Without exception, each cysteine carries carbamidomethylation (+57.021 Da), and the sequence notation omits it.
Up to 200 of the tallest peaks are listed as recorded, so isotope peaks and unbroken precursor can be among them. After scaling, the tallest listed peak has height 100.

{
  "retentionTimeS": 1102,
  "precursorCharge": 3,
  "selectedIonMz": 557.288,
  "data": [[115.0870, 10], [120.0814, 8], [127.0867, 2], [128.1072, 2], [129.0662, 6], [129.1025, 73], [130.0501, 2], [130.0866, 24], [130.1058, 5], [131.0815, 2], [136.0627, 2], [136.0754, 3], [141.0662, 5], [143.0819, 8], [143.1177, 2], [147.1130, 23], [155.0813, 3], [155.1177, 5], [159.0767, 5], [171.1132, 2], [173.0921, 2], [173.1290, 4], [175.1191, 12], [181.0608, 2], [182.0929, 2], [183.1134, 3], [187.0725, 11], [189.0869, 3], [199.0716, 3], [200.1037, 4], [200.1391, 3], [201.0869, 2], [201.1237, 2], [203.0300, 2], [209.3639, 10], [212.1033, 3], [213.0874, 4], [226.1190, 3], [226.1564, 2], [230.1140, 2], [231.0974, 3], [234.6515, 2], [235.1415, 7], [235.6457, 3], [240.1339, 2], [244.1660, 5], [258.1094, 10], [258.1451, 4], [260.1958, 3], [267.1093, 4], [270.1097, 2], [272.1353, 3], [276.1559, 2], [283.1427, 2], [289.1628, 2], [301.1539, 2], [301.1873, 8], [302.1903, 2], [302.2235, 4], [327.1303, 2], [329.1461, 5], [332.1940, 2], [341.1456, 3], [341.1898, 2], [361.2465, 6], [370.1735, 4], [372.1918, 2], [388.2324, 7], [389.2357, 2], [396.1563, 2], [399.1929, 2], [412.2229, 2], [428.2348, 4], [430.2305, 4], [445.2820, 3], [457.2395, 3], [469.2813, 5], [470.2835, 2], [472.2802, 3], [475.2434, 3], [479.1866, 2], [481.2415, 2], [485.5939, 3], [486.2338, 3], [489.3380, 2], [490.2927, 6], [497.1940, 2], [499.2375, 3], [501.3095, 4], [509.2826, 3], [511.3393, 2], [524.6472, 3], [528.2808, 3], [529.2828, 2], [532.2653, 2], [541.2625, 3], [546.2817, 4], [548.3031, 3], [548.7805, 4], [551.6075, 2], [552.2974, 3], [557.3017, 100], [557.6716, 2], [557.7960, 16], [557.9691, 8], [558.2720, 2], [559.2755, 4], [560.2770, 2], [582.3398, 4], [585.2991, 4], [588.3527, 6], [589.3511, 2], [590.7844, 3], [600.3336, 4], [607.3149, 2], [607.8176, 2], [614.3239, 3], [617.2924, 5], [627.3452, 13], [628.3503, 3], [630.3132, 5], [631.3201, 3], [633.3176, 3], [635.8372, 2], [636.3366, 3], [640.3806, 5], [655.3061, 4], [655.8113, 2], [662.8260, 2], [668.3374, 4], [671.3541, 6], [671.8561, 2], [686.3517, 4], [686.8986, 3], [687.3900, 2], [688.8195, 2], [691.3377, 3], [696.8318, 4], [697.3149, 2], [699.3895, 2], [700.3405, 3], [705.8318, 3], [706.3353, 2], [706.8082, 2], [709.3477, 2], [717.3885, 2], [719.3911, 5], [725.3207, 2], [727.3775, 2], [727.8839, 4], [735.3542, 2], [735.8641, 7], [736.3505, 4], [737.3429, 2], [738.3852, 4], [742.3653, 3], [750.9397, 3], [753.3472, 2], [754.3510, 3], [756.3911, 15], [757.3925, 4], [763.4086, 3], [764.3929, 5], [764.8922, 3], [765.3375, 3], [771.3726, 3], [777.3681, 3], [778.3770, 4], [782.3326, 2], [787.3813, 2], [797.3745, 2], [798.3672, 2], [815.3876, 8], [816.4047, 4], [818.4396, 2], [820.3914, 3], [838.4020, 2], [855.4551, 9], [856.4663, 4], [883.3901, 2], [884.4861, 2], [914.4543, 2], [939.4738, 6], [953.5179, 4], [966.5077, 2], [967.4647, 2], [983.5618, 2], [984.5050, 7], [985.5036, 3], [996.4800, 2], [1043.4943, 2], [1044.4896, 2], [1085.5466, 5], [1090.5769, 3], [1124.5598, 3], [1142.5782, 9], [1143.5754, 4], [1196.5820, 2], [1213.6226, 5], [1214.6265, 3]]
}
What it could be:
* KAAGEAGTEVEHETLK: 99%
Modified residues: none; Theoretical neutral mass: 1668.8319 Da; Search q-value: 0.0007; Neutral mass: 1668.842 Da; Specificity: one end was not made by the enzyme; Stretches of unproven order: G4-E5
Peak labels: 127.0867 -> b3-H2O++, 129.1025 -> y1-H2O, 130.0866 -> y1-NH3, 130.1058 -> y1-H2O isotope, 147.1130 -> y1, 183.1134 -> b2-NH3, 200.1037 -> int. AAG, 200.1391 -> b2, 212.1033 -> int. AGT-H2O, 230.1140 -> int. AGT, 258.1094 -> int. AGE, 260.1958 -> y2, 329.1461 -> int. AAGE, 361.2465 -> y3, 399.1929 -> b9-H2O++, 428.2348 -> y7++, 457.2395 -> b5, 472.2802 -> y4-H2O, 481.2415 -> int. HETL, 490.2927 -> y4, 528.2808 -> b6, 529.2828 -> b6 isotope, 551.6075 -> parent-NH3+++, 557.3017 -> a7, 585.2991 -> b7, 590.7844 -> b12++, 607.3149 -> y11++, 607.8176 -> y11++ isotope, 627.3452 -> y5, 628.3503 -> y5 isotope, 655.3061 -> b13++, 655.8113 -> b13++ isotope, 662.8260 -> y12-H2O++, 668.3374 -> b8-H2O, 686.3517 -> b8, 691.3377 -> y13-H2O++, 696.8318 -> b14-H2O++, 697.3149 -> b14-NH3++, 700.3405 -> y13++, 705.8318 -> b14++, 706.3353 -> b14++ isotope, 735.8641 -> y14++, 738.3852 -> y6-H2O, 756.3911 -> y6, 757.3925 -> y6 isotope, 771.3726 -> y15++, 797.3745 -> b9-H2O, 798.3672 -> b9-NH3, 815.3876 -> b9, 855.4551 -> y7, 914.4543 -> b10, 966.5077 -> y8-H2O, 967.4647 -> y8-NH3, 984.5050 -> y8, 985.5036 -> y8 isotope, 1043.4943 -> b11, 1044.4896 -> b11 isotope, 1085.5466 -> y9, 1124.5598 -> y10-H2O, 1142.5782 -> y10, 1143.5754 -> y10 isotope, 1196.5820 -> y11-NH3, 1213.6226 -> y11, 1214.6265 -> y11 isotope

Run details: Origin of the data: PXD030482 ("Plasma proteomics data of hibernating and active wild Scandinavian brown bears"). Sample: Ursus arctos arctos. Plasma proteomics of wild subadult Scandinavian brown bears sampled during hibernation (winter) and in the active state (summer). Paired winter and summer samples from the same bears allow identification of proteins linked to hibernation physiology. The sample: material: blood plasma (EDTA); extract: 50K MWCO filter permeate. Peptides were generated by digestion with trypsin. Run on Q Exactive HF, fragmented with HCD.